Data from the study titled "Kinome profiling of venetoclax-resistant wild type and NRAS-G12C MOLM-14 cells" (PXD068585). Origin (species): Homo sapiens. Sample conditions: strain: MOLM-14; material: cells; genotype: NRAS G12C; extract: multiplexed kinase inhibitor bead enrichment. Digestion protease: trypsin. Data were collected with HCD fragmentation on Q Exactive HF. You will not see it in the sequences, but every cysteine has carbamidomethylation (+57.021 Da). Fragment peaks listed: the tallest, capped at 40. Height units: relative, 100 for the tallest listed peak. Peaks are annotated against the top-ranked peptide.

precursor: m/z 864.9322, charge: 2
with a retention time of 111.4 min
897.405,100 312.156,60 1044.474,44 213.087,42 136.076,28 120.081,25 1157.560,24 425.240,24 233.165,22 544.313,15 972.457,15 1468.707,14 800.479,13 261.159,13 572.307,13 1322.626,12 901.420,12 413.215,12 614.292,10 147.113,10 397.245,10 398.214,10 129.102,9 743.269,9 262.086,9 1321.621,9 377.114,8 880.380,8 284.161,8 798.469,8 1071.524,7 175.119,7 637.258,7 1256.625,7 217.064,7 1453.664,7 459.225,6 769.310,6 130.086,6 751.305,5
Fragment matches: 147.113: y1 +K; 398.214: y3 +HN; 614.292: y5 +SE; 897.405: y8 +PAD; 1044.474: y9 +F; 1157.560: y10 +L; 1256.625: y11 +V; 261.159: b2 +LF; 572.307: b5 +PDV; 1468.707: b13; 129.102: y1-H2O; 130.086: y1-NH3; 880.380: y8-NH3; 233.165: a2; 544.313: a5; 213.087: int(PD); 312.156: int(PDV); 425.240: int(PDVL); 459.225: int(FPDV); 637.258: int(PADSEH); 120.081: F immonium
Top candidate: LFPDVLFPADSEHNK
Chance of being right: 0.99
Modifications: none; Mass error: -1.2 ppm; Matched intensity: 71%; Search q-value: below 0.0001; From protein: Mitogen-activated protein kinase 8 (MAPK8, P45983); Species: Homo sapiens; Precursor neutral mass: 1727.850 Da
Probably co-isolated: M[Oxidation]NDADSTSVEAMYSVASQCLHEK/3 at m/z 863.70, with 262.086: b2; 377.114: b3; 413.215: y3; 901.420: y7; 972.457: y8; 1071.524: y9; 1321.621: y11